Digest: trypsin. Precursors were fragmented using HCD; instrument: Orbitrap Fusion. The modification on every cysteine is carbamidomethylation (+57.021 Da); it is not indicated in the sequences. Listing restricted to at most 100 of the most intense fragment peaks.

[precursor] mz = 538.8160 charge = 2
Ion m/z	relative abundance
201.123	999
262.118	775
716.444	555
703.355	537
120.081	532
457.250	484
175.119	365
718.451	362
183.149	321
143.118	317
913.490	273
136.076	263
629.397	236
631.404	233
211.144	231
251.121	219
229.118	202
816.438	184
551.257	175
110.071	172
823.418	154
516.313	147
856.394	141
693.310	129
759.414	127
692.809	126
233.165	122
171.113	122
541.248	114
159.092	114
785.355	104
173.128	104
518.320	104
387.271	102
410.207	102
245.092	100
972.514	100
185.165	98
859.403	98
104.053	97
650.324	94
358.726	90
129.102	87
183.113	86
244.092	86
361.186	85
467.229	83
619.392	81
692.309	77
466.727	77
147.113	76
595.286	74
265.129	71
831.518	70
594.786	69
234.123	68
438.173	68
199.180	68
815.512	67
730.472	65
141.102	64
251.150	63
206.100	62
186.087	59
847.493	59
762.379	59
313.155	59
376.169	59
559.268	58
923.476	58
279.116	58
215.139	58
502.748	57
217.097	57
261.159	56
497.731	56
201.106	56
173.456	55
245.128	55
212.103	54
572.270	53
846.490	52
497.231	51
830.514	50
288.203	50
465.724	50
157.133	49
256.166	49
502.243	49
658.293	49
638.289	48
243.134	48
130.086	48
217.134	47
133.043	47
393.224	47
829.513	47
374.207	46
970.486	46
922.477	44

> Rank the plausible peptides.
1) FNVPFVVVR | fairly confident

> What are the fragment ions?
175.119 is y1; 619.392 is y5; 716.444 is y6; 358.726 is y6++; 815.512 is y7; 262.118 is b2; 361.186 is b3; 245.092 is b2-NH3; 234.123 is a2; 120.081 is imm F

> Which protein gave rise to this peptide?
5'-methylthioadenosine/S-adenosylhomocysteine nucleosidase (mtnN, P0AF14), residues 185 to 193.

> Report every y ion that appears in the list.
y1, y5, y6 and y7.